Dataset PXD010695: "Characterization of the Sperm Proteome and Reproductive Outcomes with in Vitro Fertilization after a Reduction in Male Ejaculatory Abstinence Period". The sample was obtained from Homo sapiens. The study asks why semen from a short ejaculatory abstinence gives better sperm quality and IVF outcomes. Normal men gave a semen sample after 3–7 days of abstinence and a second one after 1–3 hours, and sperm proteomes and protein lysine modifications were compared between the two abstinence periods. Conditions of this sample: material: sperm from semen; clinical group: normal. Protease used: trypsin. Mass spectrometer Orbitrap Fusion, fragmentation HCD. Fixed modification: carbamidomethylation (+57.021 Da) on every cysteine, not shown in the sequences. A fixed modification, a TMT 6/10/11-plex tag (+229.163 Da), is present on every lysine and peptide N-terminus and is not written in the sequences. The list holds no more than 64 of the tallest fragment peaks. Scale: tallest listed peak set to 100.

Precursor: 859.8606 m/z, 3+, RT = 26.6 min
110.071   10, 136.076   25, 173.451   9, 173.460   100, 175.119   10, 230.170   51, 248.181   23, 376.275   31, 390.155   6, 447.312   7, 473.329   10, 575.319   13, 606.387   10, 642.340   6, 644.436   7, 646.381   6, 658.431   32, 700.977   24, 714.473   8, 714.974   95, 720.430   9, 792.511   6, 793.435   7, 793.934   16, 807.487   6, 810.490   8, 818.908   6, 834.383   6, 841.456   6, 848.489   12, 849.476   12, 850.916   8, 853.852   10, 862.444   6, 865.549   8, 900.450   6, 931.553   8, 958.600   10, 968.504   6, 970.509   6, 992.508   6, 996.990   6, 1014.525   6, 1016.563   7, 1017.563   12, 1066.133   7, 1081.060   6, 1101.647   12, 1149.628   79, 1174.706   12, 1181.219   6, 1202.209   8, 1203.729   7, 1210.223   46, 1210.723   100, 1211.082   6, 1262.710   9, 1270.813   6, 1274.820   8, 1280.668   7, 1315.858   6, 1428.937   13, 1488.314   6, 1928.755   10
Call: KELEKIPGFQCLAK
Certainty: almost certain
Alternatives: none
Mods: only the fixed ones; Intensity explained: 40%; Cleavages seen: 8 of 13; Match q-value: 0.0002; Protein: Serine hydrolase RBBP9 (RBBP9, O75884); Taxon: Homo sapiens; Neutral mass: 2576.560 Da; Stretches of unproven order: K1-E2, L3-E4, P7-F9, C11-L12
Peaks accounted for:
110.071   10 none, 136.076   25 none, 173.451   9 none, 173.460   100 none, 175.119   10 none, 230.170   51 whole tag, 248.181   23 none, 376.275   31 y1, 390.155   6 none, 447.312   7 y2, 473.329   10 none, 575.319   13 y8++, 606.387   10 none, 642.340   6 none, 644.436   7 none, 646.381   6 none, 658.431   32 b5++, 700.977   24 none, 714.473   8 none, 714.974   95 b6++, 720.430   9 y4, 792.511   6 none, 793.435   7 none, 793.934   16 none, 807.487   6 none, 810.490   8 y10++, 818.908   6 none, 834.383   6 none, 841.456   6 none, 848.489   12 y5, 849.476   12 none, 850.916   8 none, 853.852   10 p-H2O+++, 862.444   6 none, 865.549   8 b9++, 900.450   6 none, 931.553   8 y12++, 958.600   10 b4, 968.504   6 none, 970.509   6 none, 992.508   6 none, 996.990   6 none, 1014.525   6 none, 1016.563   7 none, 1017.563   12 none, 1066.133   7 b12++, 1081.060   6 none, 1101.647   12 b13++, 1149.628   79 y8, 1174.706   12 none, 1181.219   6 none, 1202.209   8 none, 1203.729   7 none, 1210.223   46 none, 1210.723   100 none, 1211.082   6 none, 1262.710   9 y9, 1270.813   6 none, 1274.820   8 none, 1280.668   7 none, 1315.858   6 b5, 1428.937   13 b6, 1488.314   6 none, 1928.755   10 none